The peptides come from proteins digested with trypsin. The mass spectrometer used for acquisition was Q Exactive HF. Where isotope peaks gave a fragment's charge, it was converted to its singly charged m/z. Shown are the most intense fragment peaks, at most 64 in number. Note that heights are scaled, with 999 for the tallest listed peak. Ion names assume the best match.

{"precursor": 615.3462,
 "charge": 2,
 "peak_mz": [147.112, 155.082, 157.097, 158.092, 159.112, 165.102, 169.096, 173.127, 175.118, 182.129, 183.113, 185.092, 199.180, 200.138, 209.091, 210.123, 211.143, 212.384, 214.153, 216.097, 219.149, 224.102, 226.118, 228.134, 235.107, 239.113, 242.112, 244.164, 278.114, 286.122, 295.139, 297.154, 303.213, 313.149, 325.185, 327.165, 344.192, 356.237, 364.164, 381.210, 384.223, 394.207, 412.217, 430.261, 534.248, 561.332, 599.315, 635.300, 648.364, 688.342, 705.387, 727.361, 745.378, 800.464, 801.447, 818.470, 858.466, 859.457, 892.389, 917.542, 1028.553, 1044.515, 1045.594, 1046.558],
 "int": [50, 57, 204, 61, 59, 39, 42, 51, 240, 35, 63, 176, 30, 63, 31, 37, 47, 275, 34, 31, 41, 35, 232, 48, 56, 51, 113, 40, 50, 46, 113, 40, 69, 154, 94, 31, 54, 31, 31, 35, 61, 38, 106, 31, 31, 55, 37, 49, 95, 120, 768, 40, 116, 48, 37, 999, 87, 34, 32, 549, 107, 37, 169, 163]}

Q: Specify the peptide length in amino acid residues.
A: 12 amino acid residues.

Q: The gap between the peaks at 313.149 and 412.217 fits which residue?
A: Peak-to-peak difference 99.068; matches valine (V), residue mass 99.068.

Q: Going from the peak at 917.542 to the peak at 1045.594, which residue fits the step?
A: The gap amounts to 128.052; the matching residue is glutamine (Q) at residue mass 128.059.

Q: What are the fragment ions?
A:
ion	m/z
y1 +R	175.118
y5	561.332
y6 +S	648.364
y7 +G	705.387
y8 +L	818.470
y9 +V	917.542
y10 +Q	1045.594
b2 +SP	185.092
b3 +Q	313.149
b4 +V	412.217
y1-NH3	158.092
y3-NH3	344.192
y8-H2O	800.464
y8-NH3	801.447
b3-H2O	295.139
b4-H2O	394.207
a2	157.097
a4	384.223
int. QV-CO	200.138
int. PQ	226.118
int. QV	228.134
int. PQV	325.185

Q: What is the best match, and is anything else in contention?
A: SPQVLGSSLSVR
Estimated probability: 0.99